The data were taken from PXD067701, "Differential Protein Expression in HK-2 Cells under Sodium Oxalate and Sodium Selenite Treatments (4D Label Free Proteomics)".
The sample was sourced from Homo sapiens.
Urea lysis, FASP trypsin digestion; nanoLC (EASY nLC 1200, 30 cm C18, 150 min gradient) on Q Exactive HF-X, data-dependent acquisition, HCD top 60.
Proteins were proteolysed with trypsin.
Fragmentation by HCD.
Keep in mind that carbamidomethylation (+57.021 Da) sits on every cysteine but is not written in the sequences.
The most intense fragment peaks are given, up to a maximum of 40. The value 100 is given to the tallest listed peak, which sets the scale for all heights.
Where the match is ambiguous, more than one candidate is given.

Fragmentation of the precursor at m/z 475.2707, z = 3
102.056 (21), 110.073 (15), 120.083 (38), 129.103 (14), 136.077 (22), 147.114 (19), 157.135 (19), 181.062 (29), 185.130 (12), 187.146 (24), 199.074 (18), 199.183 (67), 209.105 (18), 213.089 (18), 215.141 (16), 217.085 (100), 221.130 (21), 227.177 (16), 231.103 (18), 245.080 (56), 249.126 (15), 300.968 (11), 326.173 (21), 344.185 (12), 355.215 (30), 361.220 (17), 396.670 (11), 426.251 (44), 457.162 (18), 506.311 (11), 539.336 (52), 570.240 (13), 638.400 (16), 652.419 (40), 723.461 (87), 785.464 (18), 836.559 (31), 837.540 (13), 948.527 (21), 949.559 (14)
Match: DEETLIALLAHAK
Posterior probability: 99%
Modified residues: none | Chemical formula: C63H106N16O21 | Precursor mass error: +12.9 ppm | Intensity explained: 67% | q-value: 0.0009 | Species: Homo sapiens | Observed mass: 1422.790 Da | Termini: one end was not made by the enzyme
Annotated peaks: imm(E) = 102.056 | imm(H) = 110.073 | y1-H2O = 129.103 | y1 = 147.114 | internal-IA-CO = 157.135 | internal-IA = 185.130 | internal-TL-CO = 187.146 | internal-LI-CO = 199.183 | internal-AH = 209.105 | internal-TL = 215.141 | a2 = 217.085 | internal-LI = 227.177 | b2 = 245.080 | internal-ETL-H2O = 326.173 | internal-ETL = 344.185 | y3 = 355.215 | y4 = 426.251 | b4-H2O = 457.162 | y5 = 539.336 | b5-H2O = 570.240 | y6 = 652.419 | y7 = 723.461